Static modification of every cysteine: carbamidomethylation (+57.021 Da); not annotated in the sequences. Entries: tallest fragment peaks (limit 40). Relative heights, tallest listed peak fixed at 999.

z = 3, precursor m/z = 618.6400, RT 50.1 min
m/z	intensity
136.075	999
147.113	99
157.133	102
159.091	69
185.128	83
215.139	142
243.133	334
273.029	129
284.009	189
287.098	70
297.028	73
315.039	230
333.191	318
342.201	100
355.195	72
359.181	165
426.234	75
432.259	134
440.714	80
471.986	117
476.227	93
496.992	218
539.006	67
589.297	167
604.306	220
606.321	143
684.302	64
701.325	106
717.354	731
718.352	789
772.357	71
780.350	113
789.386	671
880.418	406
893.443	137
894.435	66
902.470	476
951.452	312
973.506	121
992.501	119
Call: APVSAYQYALANGDVWK at M+1 - fairly high
PTMs: none
Calculated mass: 1851.9155 Da
From protein: Protein phosphatase 1 regulatory inhibitor subunit 16B (PPP1R16B, Q96T49)
Residues: 430-446
Organism: Homo sapiens
Observed mass: 1852.898 Da (M+1 peak)
Order taken from the database: A1-S4, G13-D14
Peak annotations:
* 136.075 = immonium Y
* 147.113 = y_1
* 157.133 = AL-28 internal
* 159.091 = immonium W
* 185.128 = AL internal
* 287.098 = NGD internal
* 333.191 = y_2
* 355.195 = b_4
* 426.234 = b_5
* 432.259 = y_3
* 589.297 = b_6
* 604.306 = y_5
* 701.325 = y_6-17
* 717.354 = b_7
* 718.352 = y_6
* 772.357 = y_7-17
* 789.386 = y_7
* 880.418 = b_8
* 902.470 = y_8
* 951.452 = b_9
* 973.506 = y_9

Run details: This one is from Homo sapiens. Digestion protease: trypsin. Fragmentation | HCD.